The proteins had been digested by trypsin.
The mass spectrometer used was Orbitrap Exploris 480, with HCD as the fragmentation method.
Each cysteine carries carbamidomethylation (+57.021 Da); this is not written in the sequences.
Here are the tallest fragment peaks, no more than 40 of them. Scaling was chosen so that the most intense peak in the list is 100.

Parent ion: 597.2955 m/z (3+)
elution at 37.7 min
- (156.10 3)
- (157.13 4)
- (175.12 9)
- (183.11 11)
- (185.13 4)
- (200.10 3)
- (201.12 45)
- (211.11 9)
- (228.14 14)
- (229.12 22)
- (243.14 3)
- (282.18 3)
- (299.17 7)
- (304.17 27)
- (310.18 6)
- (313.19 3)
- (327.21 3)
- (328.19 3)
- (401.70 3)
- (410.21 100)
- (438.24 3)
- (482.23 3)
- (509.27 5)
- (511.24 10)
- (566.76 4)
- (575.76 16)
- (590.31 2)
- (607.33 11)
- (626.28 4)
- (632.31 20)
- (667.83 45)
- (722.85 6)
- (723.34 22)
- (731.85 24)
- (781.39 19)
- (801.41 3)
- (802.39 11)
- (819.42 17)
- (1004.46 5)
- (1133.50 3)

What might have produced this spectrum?
EVVQALESDPDFRER [99%]

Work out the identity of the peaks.
157.13 (internal AL-CO) | 175.12 (y1) | 185.13 (internal AL) | 200.10 (internal QA) | 201.12 (a2) | 211.11 (b2-H2O) | 228.14 (internal VQ) | 229.12 (b2) | 243.14 (internal LE) | 299.17 (internal VQA) | 304.17 (y4^2+) | 310.18 (b3-H2O) | 313.19 (internal QAL) | 327.21 (internal VVQ) | 328.19 (b3) | 401.70 (y6-NH3^2+) | 410.21 (y6^2+) | 438.24 (b4-H2O) | 509.27 (b5-H2O) | 511.24 (y8^2+) | 566.76 (y9-H2O^2+) | 575.76 (y9^2+) | 590.31 (y4-NH3) | 607.33 (y4) | 632.31 (y10^2+) | 667.83 (y11^2+) | 722.85 (y12-H2O^2+) | 723.34 (y12-NH3^2+) | 731.85 (y12^2+) | 781.39 (y13^2+) | 801.41 (y6-H2O) | 802.39 (y6-NH3) | 819.42 (y6) | 1004.46 (y8-NH3) | 1133.50 (y9-NH3)

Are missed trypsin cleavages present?
1 found, after R13.

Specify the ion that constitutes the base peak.
The signal at m/z 410.21 is annotated y6^2+: the last 6 residues (PDFRER), charge 2+.

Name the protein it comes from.
Nucleobindin-2 isoform X1 (LOC113493950, A0A7E5VHL9), residues 50 to 64.